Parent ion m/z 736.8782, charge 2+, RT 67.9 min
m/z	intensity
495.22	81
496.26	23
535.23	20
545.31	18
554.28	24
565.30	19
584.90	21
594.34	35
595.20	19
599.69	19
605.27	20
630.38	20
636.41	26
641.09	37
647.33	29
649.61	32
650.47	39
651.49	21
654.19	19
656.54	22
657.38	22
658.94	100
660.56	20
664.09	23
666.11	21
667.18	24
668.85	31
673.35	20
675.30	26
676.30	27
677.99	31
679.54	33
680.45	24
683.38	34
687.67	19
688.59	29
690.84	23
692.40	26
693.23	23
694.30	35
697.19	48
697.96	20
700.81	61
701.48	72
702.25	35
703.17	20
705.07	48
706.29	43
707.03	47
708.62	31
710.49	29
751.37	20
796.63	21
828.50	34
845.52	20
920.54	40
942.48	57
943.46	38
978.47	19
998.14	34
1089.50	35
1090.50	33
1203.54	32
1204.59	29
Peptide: GVLNFNSFVGGFSK (prob. 99%)
Elemental formula: C69H101N17O19 | Mass error: -2.8 ppm | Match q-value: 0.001 | Source protein: Ammonium transporter (amtB, Q88CE8) | Protein positions: 101-114 | Neutral mass: 1471.742 Da | Stretches of unproven order: S7-F8, G10-K14
Peak labels: 658.94 -> y12(2+), 495.22 -> y5, 942.48 -> y9, 943.46 -> y9 iso1, 594.34 -> y6, 1089.50 -> y10, 828.50 -> y8, 1203.54 -> y11, 708.62 -> y13(2+), 1204.59 -> y11 iso1, 496.26 -> y5 iso1, 978.47 -> b9, 545.31 -> y10(2+)

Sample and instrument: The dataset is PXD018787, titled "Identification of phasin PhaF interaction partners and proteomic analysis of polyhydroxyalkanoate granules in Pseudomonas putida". Sample organism: Pseudomonas putida KT2440. Sample details: strain: KT2440; material: soluble cell lysate, Ni-Sepharose eluate; treatment: His6-PhaF bait pull-down; medium: M63 nitrogen-limited minimal medium with 15 mM sodium octanoate; time: 24 hours; extract: Ni-Sepharose affinity elution. The peptides come from proteins digested with trypsin. Instrument: LTQ Orbitrap Velos (fragmentation by CID). The fragment scans are low resolution (about ±0.5 m/z).